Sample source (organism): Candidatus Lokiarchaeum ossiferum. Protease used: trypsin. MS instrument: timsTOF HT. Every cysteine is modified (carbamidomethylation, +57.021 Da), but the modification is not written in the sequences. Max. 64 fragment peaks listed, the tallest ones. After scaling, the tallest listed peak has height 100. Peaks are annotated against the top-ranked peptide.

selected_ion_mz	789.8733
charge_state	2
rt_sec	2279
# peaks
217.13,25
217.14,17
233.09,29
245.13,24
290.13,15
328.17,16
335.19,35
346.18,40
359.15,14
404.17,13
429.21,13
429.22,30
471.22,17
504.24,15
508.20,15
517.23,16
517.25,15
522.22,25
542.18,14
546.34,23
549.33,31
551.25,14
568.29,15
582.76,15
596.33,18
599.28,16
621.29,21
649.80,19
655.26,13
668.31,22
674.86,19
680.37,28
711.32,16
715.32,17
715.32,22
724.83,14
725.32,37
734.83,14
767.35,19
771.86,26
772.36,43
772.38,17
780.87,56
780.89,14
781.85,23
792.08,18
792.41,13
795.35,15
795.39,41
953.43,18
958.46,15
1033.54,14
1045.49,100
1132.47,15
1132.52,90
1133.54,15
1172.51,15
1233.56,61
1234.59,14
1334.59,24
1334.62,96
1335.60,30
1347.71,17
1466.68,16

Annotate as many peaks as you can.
{"335.19": "y_3", "549.33": "y_5", "680.37": "y_6", "795.39": "y_7", "958.46": "y_8", "1045.49": "y_9", "1132.52": "y_10", "1233.56": "y_11", "1334.62": "y_12", "245.13": "b_2", "346.18": "b_3", "621.29": "b_6", "471.22": "y_8-NH3^2+", "724.83": "y_13-NH3^2+", "328.17": "b_3-H2O", "429.22": "b_4-H2O", "217.14": "a_2", "780.87": "precursor-H2O^2+", "290.13": "TTS internal"}

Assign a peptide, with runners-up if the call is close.
IMTTSSYDMTLTSK, almost certain

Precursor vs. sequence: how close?
The calculated m/z equals 789.8731; accordingly, the error equals +0.2 ppm.

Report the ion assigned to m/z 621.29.
m/z 621.29 is b_6: the first 6 residues (IMTTSS), charge 1+.

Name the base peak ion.
You are looking at y_9 at m/z 1045.49, which corresponds to the last 9 residues (SYDMTLTSK), charge 1+.